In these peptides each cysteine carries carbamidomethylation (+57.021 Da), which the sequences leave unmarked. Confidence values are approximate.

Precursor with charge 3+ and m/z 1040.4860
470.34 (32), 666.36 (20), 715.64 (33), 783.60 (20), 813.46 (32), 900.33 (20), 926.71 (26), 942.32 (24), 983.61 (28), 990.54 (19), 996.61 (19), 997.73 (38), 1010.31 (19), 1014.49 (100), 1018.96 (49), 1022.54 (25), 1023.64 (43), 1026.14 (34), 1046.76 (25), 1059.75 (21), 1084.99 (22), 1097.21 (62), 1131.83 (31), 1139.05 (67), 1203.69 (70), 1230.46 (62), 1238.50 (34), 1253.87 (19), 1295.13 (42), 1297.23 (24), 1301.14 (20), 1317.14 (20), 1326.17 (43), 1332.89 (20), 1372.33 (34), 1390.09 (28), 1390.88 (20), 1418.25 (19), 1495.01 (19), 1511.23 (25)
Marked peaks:
* 813.46 = y6
* 926.71 = y7 +L
* 983.61 = y8 +G
* 1390.09 = y24^2
* 470.34 = b4
Ranked matches:
1. (+43.01)-ALLENMEPAEFGGEMIDFVGLYESTWK: 0.35
2. none of these: 0.65

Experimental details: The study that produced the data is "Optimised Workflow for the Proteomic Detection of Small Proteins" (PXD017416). In terms of species, the sample is from Bacillus subtilis subsp. subtilis str. 168. Experimental condition: strain: 168 trp+; material: cells; extract: Lys-C digest; method: LTQ Orbitrap Elite, CID. For these spectra the fragmentation method was CID. Fragment m/z values are accurate only to about 0.5.